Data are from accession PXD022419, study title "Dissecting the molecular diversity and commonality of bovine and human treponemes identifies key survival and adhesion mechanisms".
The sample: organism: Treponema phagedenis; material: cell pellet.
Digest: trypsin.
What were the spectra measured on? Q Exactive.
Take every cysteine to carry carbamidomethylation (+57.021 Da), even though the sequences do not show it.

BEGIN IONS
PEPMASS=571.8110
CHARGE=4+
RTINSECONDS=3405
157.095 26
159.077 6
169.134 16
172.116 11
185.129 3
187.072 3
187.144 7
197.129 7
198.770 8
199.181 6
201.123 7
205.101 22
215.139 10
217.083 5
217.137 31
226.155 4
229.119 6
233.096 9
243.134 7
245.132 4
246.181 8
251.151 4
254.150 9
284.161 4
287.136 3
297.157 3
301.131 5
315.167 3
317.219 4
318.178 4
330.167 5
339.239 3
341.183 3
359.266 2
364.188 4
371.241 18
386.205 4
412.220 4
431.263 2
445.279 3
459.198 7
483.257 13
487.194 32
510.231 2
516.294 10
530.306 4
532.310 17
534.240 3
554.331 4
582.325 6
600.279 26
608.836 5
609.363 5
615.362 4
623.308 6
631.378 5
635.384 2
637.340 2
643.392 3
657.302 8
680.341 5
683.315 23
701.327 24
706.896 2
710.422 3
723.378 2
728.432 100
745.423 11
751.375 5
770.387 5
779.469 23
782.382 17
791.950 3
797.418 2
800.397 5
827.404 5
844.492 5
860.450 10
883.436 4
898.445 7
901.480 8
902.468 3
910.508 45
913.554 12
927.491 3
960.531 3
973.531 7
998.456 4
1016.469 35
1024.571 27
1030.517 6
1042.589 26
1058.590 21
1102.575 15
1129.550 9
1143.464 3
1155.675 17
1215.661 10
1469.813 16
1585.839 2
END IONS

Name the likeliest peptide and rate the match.
- DAYHITVTDLIEGKPVSGAAVK (secure, 99%)

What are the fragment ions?
| m/z | ion |
|---|---|
| 246.18 | y2 |
| 317.22 | y3 |
| 445.28 | y5 |
| 532.31 | y6 |
| 631.38 | y7 |
| 728.43 | y8 |
| 913.55 | y10 |
| 1042.59 | y11 |
| 1155.68 | y12 |
| 187.07 | b2 |
| 487.19 | b4 |
| 600.28 | b5 |
| 701.33 | b6 |
| 800.40 | b7 |
| 1016.47 | b9 |
| 1129.55 | b10 |
| 710.42 | y8-H2O |
| 1024.57 | y11-H2O |
| 683.32 | b6-H2O |
| 782.38 | b7-H2O |
| 883.44 | b8-H2O |
| 998.46 | b9-H2O |
| 770.39 | b14-NH3^2 |
| 159.08 | a2 |
| 459.20 | a4 |
| 169.13 | int PV-CO |
| 187.14 | int IT-CO |
| 197.13 | int PV |
| 201.12 | int TV |
| 215.14 | int IT |
| 217.08 | int TD |
| 226.16 | int KP |
| 229.12 | int DL |
| 243.13 | int IE |
| 251.15 | int HI |
| 284.16 | int PVS |
| 287.14 | int SGAA |
| 297.16 | int EGK-H2O |
| 301.13 | int YH |
| 315.17 | int EGK |
| 330.17 | int TDL |
| 341.18 | int PVSG |
| 412.22 | int EGKP |
| 483.26 | int PVSGAA |
Likely co-fragmented peptide: MLGPVIEEVGKEIGNK [z=3] - b2 245.13, y3 318.18, y4 431.26, y7 745.42, y8 844.49, y9 973.53, y10 1102.58, y11 1215.66